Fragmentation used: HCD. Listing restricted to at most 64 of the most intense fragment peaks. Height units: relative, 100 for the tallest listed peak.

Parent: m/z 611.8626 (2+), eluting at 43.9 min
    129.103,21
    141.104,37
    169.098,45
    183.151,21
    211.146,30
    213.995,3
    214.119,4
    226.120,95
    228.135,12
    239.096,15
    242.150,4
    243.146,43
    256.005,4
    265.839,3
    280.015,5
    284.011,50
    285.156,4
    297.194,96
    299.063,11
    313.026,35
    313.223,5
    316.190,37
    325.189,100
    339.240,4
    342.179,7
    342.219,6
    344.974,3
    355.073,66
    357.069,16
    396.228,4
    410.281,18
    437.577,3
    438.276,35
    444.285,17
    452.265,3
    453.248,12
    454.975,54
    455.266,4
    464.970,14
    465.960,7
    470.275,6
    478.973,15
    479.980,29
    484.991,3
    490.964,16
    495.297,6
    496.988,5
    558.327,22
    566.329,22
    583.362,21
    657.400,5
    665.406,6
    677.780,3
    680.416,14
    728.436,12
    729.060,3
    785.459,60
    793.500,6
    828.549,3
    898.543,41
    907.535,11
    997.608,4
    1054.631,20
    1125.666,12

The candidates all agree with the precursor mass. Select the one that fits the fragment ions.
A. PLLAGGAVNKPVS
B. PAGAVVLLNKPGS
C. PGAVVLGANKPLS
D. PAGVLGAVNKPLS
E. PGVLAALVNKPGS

D, namely PAGVLGAVNKPLS. Tally of matched b and y ions: 2 for A, 8 for B, 10 for C, 18 for D and 3 for E.

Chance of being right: 99%
Assigned peaks:
316.190  y3
444.285  y4
558.327  y5
657.400  y6
728.436  y7
785.459  y8
898.543  y9
997.608  y10
1054.631  y11
1125.666  y12
169.098  b2
226.120  b3
325.189  b4
438.276  b5
495.297  b6
566.329  b7
665.406  b8
907.535  b10
141.104  a2
297.194  a4
410.281  a5
183.151  PL-CO internal
211.146  PL internal
214.119  VN internal
228.135  AGV internal
242.150  LGA internal
243.146  NK internal
285.156  AVN internal
339.240  KPL internal
342.179  GAVN internal
342.219  VNK internal